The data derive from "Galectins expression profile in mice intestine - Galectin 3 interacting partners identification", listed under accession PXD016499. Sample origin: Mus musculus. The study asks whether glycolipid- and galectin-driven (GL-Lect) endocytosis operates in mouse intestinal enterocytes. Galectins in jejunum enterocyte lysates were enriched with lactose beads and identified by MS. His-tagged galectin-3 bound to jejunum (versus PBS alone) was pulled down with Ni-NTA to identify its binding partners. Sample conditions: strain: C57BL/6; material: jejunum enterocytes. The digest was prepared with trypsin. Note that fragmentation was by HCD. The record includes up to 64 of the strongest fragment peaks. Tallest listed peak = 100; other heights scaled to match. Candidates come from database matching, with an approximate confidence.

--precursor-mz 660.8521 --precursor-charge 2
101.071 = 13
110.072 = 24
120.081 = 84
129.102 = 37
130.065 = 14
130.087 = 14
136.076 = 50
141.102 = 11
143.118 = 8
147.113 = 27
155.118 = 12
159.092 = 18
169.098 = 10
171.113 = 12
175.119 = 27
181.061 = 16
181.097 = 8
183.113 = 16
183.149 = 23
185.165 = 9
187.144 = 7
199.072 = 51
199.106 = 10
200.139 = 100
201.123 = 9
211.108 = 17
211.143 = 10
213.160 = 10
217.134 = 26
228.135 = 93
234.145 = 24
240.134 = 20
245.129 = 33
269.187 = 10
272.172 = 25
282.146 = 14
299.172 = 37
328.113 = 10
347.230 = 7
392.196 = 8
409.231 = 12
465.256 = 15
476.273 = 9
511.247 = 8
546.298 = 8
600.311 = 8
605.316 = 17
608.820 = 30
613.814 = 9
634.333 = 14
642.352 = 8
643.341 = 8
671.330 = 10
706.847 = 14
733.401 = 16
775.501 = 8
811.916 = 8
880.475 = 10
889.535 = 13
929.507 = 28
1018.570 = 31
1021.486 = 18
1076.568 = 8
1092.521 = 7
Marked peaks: 147.113 is y1 +K, 929.507 is y9, 465.256 is y9²⁺, 1076.568 is y10 +F, 245.129 is b2 +FP, 392.196 is b3 +F, 129.102 is y1-H2O, 130.087 is y1-NH3, 217.134 is a2, 101.071 is Q immonium, 120.081 is F immonium
Candidate: FPFPAASTNLQK
Reliability: probable, 90%
Could also be: -
Formula: C62H93N15O17 | Calculated mass: 1319.6874 Da | Mass error: +1.7 ppm | Intensity explained: 23% | Cleavages seen: 3 of 11 | Protein: Nonsense-mediated mRNA decay factor SMG7 (Smg7, Q5RJH6) | Location: 217-228 | Taxon: Mus musculus | Precursor neutral mass: 1319.690 Da | Order not shown by the fragments: F1-P2, P4-Q11